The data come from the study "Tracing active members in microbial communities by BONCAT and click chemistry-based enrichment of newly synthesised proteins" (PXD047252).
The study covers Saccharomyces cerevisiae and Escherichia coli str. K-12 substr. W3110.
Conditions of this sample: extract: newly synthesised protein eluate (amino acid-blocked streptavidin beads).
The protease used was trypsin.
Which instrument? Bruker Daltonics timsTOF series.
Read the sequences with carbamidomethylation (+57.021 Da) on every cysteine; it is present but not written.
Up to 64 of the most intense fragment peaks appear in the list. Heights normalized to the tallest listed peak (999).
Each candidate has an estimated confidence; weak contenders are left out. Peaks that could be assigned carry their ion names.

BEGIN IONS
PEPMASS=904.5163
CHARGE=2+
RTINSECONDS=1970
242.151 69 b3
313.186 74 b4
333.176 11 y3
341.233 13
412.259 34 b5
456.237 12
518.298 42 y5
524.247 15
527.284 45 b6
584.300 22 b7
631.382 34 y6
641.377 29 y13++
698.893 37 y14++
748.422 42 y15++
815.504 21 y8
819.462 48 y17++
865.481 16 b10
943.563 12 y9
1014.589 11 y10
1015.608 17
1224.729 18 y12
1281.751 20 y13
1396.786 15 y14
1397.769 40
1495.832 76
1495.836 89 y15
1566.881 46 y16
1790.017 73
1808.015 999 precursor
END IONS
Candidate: AVAAVN[Deamidated]GPIAQALIGKDAK, 0.99
Mods: deamidation on N6 | Molecular formula: C80H138N22O25 | Calculated mass: 1807.0203 Da | Precursor error: -1.3 ppm | Measured neutral mass: 1807.018 Da | Residues whose order the peaks leave open: A1-V2, P8-I9, A12-L13, G15-K16, D17-K19